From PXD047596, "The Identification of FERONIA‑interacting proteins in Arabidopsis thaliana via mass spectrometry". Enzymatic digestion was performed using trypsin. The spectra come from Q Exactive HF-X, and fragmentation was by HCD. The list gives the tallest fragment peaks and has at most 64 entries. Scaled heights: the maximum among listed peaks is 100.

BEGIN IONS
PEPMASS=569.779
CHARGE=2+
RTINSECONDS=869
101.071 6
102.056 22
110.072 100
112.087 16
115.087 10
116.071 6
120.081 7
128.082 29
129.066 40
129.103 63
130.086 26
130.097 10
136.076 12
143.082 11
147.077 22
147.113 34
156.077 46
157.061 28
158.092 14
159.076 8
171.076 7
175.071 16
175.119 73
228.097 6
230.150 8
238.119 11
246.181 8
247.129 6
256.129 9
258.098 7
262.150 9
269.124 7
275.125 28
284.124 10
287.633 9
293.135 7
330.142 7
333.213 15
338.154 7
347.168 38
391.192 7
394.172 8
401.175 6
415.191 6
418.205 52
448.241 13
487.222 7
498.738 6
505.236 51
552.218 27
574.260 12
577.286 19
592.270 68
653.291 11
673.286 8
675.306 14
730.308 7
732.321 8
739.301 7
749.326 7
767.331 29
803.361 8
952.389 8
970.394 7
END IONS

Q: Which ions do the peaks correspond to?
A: y1 (175.119) | y2 (262.150) | y3 (391.192) | y5 (653.291) | y6 (767.331) | y8(2+) (498.738) | b2 (143.082) | y1-NH3 (158.092) | y6-H2O (749.326) | a2 (115.087) | immonium E (102.056) | immonium R-NH3 (112.087) | immonium F (120.081)

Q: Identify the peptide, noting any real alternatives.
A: AATKNFDESR, 99%

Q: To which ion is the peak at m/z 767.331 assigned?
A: m/z 767.331: y6, the last 6 residues (NFDESR), charge 1+.

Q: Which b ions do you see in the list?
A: b2.

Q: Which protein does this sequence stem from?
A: Receptor-like protein kinase FERONIA (FER, Q9SCZ4), residues 531 to 540 (not unique: other genes encoding it, 4).